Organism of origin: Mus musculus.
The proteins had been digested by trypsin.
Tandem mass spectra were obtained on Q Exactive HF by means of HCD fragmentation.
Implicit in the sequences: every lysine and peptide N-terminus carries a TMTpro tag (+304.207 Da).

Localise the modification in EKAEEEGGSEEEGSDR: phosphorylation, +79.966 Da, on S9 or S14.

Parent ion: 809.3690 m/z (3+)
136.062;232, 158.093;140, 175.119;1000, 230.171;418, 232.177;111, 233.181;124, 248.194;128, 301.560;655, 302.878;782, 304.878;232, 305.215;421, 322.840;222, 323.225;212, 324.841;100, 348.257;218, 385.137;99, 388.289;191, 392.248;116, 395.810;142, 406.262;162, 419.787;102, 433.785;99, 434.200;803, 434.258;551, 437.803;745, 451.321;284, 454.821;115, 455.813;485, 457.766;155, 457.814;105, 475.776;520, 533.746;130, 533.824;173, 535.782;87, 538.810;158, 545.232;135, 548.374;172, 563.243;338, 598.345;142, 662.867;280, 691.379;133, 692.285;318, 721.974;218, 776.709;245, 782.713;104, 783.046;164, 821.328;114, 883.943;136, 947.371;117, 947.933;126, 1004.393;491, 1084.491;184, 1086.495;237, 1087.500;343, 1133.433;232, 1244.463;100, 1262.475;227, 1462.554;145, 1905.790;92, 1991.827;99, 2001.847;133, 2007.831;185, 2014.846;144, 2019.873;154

The location is S9: EKAEEEGGS[+79.9663]EEEGSDR. S9 fits y4 at 434.200, y5 at 563.243 and y6 at 692.285; the alternative, S14, fails to.

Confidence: 99%
Explained peaks: 175.119: y1 | 434.200: y4 | 563.243: y5 | 692.285: y6 | 821.328: y7 | 434.258: b1 | 433.785: b2 2+ | 533.824: b4 2+ | 598.345: b5 2+ | 662.867: b6 2+ | 691.379: b7 2+ | 158.093: y1-NH3 | 545.232: y5-H2O | 947.371: y9-H3PO4 | 1004.393: y10-H3PO4 | 1133.433: y11-H3PO4 | 1262.475: y12-H3PO4 | 1462.554: y14-H3PO4 | 947.933: y15-H3PO4 2+ | 406.262: a1 | 776.709: p-H3PO4 3+ | 305.215: tag ion